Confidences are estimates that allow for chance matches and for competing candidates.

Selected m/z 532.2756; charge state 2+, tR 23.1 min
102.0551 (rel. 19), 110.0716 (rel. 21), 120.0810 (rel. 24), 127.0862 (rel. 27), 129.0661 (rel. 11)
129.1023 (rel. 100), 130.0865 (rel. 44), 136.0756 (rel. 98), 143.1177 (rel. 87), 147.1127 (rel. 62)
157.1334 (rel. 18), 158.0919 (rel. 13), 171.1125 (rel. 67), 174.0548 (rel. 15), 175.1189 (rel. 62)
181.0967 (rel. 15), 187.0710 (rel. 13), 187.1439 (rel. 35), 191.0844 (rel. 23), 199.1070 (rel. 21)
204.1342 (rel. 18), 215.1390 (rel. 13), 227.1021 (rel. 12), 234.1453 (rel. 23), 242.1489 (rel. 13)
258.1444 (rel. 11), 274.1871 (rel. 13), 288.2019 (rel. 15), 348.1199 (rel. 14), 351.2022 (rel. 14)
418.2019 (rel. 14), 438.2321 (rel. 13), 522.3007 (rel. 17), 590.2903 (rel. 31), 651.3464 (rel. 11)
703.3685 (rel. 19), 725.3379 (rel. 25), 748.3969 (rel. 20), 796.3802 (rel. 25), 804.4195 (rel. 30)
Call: M(+15.99)AELLNAASK
Chance of being right: 0.65
Measured neutral mass: 1062.537 Da
Peaks accounted for:
102.0551,E immonium
129.1023,y1-H2O
130.0865,y1-NH3
147.1127,y1
191.0844,a2
234.1453,y2
348.1199,b3

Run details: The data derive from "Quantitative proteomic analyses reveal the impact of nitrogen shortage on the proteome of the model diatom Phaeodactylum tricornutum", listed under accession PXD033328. This sample is of Phaeodactylum tricornutum origin. Sample details: strain: Pt1 CCMP2561; material: cells; time: 7 days. The digesting enzyme was trypsin. Run on Q Exactive HF, fragmented with HCD.